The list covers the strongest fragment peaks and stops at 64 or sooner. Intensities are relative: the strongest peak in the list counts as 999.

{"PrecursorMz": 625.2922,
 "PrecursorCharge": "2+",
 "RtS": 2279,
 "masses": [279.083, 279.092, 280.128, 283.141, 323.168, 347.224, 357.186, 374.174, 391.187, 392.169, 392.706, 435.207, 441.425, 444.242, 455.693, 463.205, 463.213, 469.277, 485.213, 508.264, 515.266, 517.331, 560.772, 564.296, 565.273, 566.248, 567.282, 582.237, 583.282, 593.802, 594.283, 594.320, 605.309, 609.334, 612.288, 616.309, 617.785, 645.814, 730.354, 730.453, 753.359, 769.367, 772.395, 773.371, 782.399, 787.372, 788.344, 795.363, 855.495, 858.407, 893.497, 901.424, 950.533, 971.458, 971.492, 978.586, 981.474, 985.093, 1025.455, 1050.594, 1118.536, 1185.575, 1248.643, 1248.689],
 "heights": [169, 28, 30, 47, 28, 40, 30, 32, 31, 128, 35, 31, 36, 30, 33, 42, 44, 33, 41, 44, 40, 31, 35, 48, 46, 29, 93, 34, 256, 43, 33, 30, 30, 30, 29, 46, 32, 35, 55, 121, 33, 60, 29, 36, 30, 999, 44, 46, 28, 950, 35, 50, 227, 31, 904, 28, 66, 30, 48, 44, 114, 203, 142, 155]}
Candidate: MM(+15.99)IAGFSAYSR, 0.85; alternatively M(+15.99)MIAGFSAYSR, 0.15
Modifications: oxidation on M2 | Molecular formula: C54H84N14O16S2 | Calculated monoisotopic mass: 1248.5631 Da | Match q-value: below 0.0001 | Species: Chryseobacterium nematophagum | Order not shown by the fragments: S7-R11
Identified fragments (best match):
y(5) 583.28
y(6) 730.35
y(7) 787.37
y(8) 858.41
y(9) 971.49
y(10) 1118.54
b(2) 279.08
b(3) 392.17
b(4) 463.21
y(5)-H2O 565.27
y(5)-NH3 566.25
y(5)-H2O 2+ 283.14
y(7)-H2O 769.37
a(4) 435.21

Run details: The analysed material came from Chryseobacterium nematophagum. Sample details: material: culture supernatant (secreted proteins); time: overnight culture; extract: TCA precipitation. Digestion: trypsin. Spectra from timsTOF HT.